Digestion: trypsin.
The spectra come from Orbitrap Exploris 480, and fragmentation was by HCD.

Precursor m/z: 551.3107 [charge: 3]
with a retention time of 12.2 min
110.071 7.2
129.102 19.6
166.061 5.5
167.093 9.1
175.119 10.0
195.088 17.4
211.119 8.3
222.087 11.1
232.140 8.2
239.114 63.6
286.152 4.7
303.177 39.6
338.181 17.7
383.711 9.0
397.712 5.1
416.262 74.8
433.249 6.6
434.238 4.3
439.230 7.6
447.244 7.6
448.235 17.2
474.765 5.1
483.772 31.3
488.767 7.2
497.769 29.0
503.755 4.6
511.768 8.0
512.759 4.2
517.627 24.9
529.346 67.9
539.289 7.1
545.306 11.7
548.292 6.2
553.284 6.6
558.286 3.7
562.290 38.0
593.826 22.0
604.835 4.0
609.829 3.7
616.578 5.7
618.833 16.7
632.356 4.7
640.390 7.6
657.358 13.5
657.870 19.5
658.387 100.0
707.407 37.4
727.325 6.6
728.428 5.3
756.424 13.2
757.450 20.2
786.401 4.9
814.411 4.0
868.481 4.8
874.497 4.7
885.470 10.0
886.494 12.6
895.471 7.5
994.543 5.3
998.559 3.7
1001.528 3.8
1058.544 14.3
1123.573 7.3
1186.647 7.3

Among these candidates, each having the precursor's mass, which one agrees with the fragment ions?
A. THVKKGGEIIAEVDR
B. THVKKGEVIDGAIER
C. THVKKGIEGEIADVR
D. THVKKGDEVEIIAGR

THVKKGDEVEIIAGR, option D.

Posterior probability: 99%
Ions assigned: 175.119 y1, 232.140 y2, 303.177 y3, 416.262 y4, 529.346 y5, 658.387 y6, 757.450 y7, 886.494 y8, 1001.528 y9, 1058.544 y10, 1186.647 y11, 593.826 y11++, 657.870 y12++, 707.407 y13++, 517.627 y14+++, 239.114 b2, 338.181 b3, 383.711 b7++, 895.471 b8, 448.235 b8++, 497.769 b9++, 1123.573 b10, 562.290 b10++, 618.833 b11++, 286.152 y3-NH3, 868.481 y8-H2O, 439.230 b8-H2O++, 488.767 b9-H2O++, 553.284 b10-H2O++, 609.829 b11-H2O++, 211.119 a2, 545.306 prec-H2O+++, 110.071 imm. H